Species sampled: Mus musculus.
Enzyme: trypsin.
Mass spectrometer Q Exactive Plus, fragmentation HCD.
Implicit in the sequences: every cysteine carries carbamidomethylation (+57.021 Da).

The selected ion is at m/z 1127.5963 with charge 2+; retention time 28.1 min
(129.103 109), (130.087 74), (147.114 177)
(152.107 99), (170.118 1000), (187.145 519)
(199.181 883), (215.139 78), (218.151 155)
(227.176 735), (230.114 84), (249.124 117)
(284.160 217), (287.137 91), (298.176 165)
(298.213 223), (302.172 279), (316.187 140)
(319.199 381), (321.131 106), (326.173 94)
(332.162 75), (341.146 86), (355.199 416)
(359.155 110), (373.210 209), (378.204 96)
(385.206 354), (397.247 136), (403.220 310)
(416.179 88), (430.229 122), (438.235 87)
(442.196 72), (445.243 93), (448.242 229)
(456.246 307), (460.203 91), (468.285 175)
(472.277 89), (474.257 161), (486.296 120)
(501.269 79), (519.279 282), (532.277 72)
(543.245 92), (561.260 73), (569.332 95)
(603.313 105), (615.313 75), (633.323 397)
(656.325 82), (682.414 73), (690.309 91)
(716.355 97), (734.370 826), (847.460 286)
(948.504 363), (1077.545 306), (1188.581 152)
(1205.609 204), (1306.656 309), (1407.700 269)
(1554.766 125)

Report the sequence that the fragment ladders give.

The precursor ion (m/z 1127.5963, charge 2+) has a neutral mass of 2253.178 Da.

y ladder, starting at 19.018 for water plus a proton, read from the C-terminus:
y1 147.114: +128.096 = K
y2 218.151: +71.037 = A
y3 319.199: +101.048 = T
y4 448.242: +129.043 = E
y5 519.279: +71.037 = A
y6 633.323: +114.044 = N
y7 734.370: +101.047 = T
y8 847.460: +113.090 = L/I
y9 948.504: +101.044 = T
y10 1077.545: +129.041 = E
y11 1205.609: +128.064 = Q
y12 1306.656: +101.047 = T
y13 1407.700: +101.044 = T
y14 1554.766: +147.066 = F
MH+ minus the last y ion: 699.42 = residues not identified by this step

b ladder (N-terminus first), start = proton (1.007):
b2 227.176: +226.169 = perhaps L/I + L/I
b3 298.213: +71.037 = A

Between the cleavages of b 298.213 and y 1554.766, by the precursor mass: 402.21 = residues not identified by this step

So far the sequence reads [226.169]A[402.21]FTTQETLTNAETAK, with masses in place of the unread parts. L stands for leucine or isoleucine, which have the same mass.

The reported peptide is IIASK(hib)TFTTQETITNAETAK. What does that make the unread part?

II accounts for the 226.169 gap (calc. 226.168).
SK(hib)T accounts for the 402.21 gap (calc. 402.211).
Its calculated mass is 2253.174 Da, and the precursor gives 2253.178.

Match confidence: probable, 85%
Other candidates: IIASTK(hib)FTTQETITNAETAK - unlikely, 5%
Ion assignments (best match): 129.103 (y1-H2O); 130.087 (y1-NH3); 147.114 (y1); 187.145 (int TI-CO); 199.181 (a2); 215.139 (int TI); 218.151 (y2); 227.176 (b2); 230.114 (int TQ); 249.124 (int TF); 287.137 (int TNA); 298.176 (int K(hib)T-H2O); 298.213 (b3); 302.172 (y3-NH3); 316.187 (int K(hib)T); 319.199 (y3); 341.146 (int TQE-H2O); 355.199 (int ASK(hib)-H2O); 359.155 (int TQE); 373.210 (int ASK(hib)); 403.220 (int SK(hib)T); 416.179 (int TNAE); 430.229 (y4-H2O); 448.242 (y4); 460.203 (int TTQE); 474.257 (int ASK(hib)T); 486.296 (int IASK(hib)); 501.269 (y5-H2O); 519.279 (y5); 615.313 (y6-H2O); 633.323 (y6); 682.414 (b6-H2O); 716.355 (y7-H2O); 734.370 (y7); 847.460 (y8); 948.504 (y9); 1077.545 (y10); 1188.581 (y11-NH3); 1205.609 (y11); 1306.656 (y12); 1407.700 (y13); 1554.766 (y14)